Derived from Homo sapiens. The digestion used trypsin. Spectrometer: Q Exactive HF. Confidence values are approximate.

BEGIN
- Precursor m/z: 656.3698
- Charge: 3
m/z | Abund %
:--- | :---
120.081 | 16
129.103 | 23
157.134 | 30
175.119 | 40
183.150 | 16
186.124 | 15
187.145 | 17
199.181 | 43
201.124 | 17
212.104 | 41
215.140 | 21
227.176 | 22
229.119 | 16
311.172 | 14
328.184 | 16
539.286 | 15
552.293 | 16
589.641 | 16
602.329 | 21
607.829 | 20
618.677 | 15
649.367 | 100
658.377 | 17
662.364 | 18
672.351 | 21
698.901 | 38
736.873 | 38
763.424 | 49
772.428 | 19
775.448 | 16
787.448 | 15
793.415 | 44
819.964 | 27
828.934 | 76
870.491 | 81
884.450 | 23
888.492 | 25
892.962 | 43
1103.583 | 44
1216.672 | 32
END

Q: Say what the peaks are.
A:
- y1, 175.119
- y5, 602.329
- y6, 787.448
- y7, 888.492
- y9, 1103.583
- y9^2, 552.293
- y10, 1216.672
- y11^2, 658.377
- y13^2, 772.428
- y16^3, 618.677
- b5, 539.286
- y7-H2O, 870.491
- y11-H2O^2, 649.367
- y13-H2O^2, 763.424
- a2, 183.150
- internal-LS, 201.124
- internal-PN, 212.104
- internal-DL, 229.119
- internal-PNV, 311.172

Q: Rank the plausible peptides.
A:
* LPNVDLVLSQTK(cam)QDIAR: fairly confident